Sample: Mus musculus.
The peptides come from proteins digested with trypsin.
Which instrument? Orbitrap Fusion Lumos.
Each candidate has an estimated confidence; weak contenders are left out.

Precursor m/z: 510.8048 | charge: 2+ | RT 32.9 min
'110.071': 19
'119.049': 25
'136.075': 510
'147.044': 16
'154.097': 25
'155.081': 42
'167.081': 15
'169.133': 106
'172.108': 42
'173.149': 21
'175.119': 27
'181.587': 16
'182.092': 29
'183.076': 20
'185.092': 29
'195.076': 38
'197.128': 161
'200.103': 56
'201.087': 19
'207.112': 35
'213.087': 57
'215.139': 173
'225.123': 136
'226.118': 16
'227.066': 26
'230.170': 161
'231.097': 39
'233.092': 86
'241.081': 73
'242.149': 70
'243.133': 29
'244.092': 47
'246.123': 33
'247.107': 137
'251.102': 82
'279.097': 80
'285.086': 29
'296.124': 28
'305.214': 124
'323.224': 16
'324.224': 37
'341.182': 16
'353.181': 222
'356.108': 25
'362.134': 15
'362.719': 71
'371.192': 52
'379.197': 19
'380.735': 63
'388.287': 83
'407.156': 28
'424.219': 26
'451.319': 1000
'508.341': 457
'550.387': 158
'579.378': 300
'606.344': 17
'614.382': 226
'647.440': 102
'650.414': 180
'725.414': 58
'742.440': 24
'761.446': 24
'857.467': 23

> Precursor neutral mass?
By the relation M = (m/z − 1.00728) × 2, M is 1019.595 Da.

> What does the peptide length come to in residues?
Residue count: 7.

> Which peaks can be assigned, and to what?
451.319 y1 | 508.341 y2 | 579.378 y3 | 650.414 y4 | 243.133 b2 | 371.192 b3 | 761.446 y5-17 | 225.123 b2-18 | 353.181 b3-18 | 424.219 b4-18 | 215.139 a2 | 172.108 internal-QA-28 | 200.103 internal-QA | 242.149 internal-LQ | 305.214 cleaved tag

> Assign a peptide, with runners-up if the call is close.
ELQAAGK[TMTpro] [98%]

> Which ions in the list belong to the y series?
y1, y2, y3 and y4.

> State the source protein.
Glucose-6-phosphate isomerase (Gpi, P06745), residues 448 to 454 (shared; other genes: 1).